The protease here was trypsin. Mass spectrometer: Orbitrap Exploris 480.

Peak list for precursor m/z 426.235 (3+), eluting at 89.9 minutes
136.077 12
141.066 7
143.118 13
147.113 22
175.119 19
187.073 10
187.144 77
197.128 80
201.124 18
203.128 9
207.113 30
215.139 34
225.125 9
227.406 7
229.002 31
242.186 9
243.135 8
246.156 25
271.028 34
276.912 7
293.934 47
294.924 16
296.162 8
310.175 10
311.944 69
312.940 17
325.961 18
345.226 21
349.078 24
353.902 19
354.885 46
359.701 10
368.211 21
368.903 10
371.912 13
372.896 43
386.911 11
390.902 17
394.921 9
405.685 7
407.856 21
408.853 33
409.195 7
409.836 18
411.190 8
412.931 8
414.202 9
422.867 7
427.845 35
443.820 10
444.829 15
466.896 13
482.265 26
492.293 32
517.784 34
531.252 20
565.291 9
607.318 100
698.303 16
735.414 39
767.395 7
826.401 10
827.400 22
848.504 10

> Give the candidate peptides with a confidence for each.
* EIADLKDFVAR (0.99)

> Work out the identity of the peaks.
175.119 -> y1, 246.156 -> y2, 345.226 -> y3, 492.293 -> y4, 607.318 -> y5, 735.414 -> y6, 368.211 -> y6^2, 848.504 -> y7, 482.265 -> y8^2, 517.784 -> y9^2, 243.135 -> b2, 359.701 -> y6-17^2, 225.125 -> b2-18, 296.162 -> b3-18, 411.190 -> b4-18, 767.395 -> b7-18, 215.139 -> a2

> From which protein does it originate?
ABC transporter, ATP-binding protein (SPD_0671, A0A0H2ZN36), residues 267 to 277.